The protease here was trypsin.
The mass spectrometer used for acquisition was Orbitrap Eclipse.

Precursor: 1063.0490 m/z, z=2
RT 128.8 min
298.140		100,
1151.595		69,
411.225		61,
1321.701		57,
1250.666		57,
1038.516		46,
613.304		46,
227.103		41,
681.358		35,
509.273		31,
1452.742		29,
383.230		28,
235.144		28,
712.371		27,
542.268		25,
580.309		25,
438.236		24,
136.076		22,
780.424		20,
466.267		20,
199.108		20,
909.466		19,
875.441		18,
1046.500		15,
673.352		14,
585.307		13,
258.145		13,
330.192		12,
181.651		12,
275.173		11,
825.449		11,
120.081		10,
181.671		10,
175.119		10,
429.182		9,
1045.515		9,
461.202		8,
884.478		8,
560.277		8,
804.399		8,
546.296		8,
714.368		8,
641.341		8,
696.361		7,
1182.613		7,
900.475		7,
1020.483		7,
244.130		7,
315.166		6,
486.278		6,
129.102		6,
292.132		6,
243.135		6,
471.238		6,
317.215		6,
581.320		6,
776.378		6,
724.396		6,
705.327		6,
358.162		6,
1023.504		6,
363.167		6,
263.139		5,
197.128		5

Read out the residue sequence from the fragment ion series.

Precursor record: m/z 1063.0490 | charge 2+ | neutral mass 2124.083 Da.

From a start of water plus a proton (19.018), the y ions read from the C-terminal end:
y2 275.173: +256.155 = possibly K + Q
y3 438.236: +163.063 = Y
y4 509.273: +71.037 = A
y5 580.309: +71.036 = A
y6 681.358: +101.049 = T
y7 780.424: +99.066 = V
y8 909.466: +129.042 = E
y9 1038.516: +129.050 = E
y10 1151.595: +113.079 = L/I
y11 1250.666: +99.071 = V
y12 1321.701: +71.035 = A
y13 1452.742: +131.041 = M
Subtracting the last y ion from MH+: 672.35 = an unresolved gap

The b series goes from the N-terminus, and its starting value is a proton (1.007):
b2 263.139: +262.132 = possibly V + Y
b 560.277: +297.138 = an unresolved gap
b 673.352: +113.075 = L/I
b 804.399: +131.047 = M
b 875.441: +71.042 = A

Putting the steps together: [262.132 Da][297.138 Da]LMAVLEEVTAAY[256.155 Da]. This is not a full sequence. L stands for leucine or isoleucine, which have the same mass.

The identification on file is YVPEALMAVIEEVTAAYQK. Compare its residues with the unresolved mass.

Gap 262.132 -> YV (262.132)
Gap 297.138 -> PEA (297.132)
Gap 256.155 -> QK (256.154)
Its calculated mass is 2124.081 Da, and the precursor gives 2124.083.

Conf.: confident
Fragment matches: 298.140 -> internal-PEA, 1151.595 -> y10, 411.225 -> internal-PEAL, 1321.701 -> y12, 1250.666 -> y11, 1038.516 -> y9, 613.304 -> internal-PEALMA, 227.103 -> internal-PE, 681.358 -> y6, 509.273 -> y4, 1452.742 -> y13, 235.144 -> a2, 542.268 -> b5-H2O, 580.309 -> y5, 438.236 -> y3, 136.076 -> imm. Y, 780.424 -> y7, 199.108 -> internal-PE-CO, 909.466 -> y8, 875.441 -> b8, 673.352 -> b6, 258.145 -> y2-NH3, 275.173 -> y2, 560.277 -> b5, 804.399 -> b7, 244.130 -> internal-TAA, 129.102 -> y1-H2O, 292.132 -> internal-YQ, 243.135 -> internal-IE, 358.162 -> internal-EEV, 363.167 -> internal-AYQ, 263.139 -> b2, 197.128 -> internal-VP